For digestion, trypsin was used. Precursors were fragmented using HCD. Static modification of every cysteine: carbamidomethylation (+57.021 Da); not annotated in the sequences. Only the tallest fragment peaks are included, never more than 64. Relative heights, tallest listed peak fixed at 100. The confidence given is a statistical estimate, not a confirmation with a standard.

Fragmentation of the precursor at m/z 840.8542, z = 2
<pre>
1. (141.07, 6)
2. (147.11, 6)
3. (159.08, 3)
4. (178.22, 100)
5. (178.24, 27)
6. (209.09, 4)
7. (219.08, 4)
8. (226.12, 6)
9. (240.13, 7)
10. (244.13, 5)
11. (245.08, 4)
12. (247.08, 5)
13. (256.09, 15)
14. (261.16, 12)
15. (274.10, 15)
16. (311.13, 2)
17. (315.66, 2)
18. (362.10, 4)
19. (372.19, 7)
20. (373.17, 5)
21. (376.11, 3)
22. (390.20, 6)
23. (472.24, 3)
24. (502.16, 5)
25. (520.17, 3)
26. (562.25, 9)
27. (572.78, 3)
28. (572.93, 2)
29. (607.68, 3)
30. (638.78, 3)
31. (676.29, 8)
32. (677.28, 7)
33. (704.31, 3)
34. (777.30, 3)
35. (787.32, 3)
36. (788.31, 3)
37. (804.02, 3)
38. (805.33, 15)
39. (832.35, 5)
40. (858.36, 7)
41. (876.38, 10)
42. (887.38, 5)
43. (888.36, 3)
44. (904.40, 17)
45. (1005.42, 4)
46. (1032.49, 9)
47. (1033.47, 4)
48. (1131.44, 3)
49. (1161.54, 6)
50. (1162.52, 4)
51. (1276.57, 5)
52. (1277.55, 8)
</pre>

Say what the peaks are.
147.11	y1 +K
261.16	y2 +N
390.20	y3 +E
562.25	y5 +GD
676.29	y6 +N
805.33	y7 +E
904.40	y8 +V
1032.49	y9 +K
1161.54	y10 +E
1276.57	y11 +D
638.78	y11++
159.08	b2 +GT
274.10	b3 +D
520.17	b5 +MD
777.30	b7 +EK
876.38	b8 +V
1005.42	b9 +E
244.13	y2-NH3
372.19	y3-H2O
373.17	y3-NH3
787.32	y7-H2O
788.31	y7-NH3
887.38	y8-NH3
141.07	b2-H2O
256.09	b3-H2O
502.16	b5-H2O
858.36	b8-H2O
219.08	internal DM-CO
245.08	internal DE
247.08	internal DM
362.10	internal DMD
376.11	internal MDE

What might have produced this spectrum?
  GTDMDEKVENGDENK [very strong]

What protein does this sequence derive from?
DEK domain-containing chromatin-associated protein 3 (DEK3, Q9SUA1), residues 193 to 207 (shared; other genes: 4).

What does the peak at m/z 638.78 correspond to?
The peak at m/z 638.78 is y11++: the last 11 residues (DEKVENGDENK), charge 2+.

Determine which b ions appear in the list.
b2, b3, b5, b7, b8 and b9.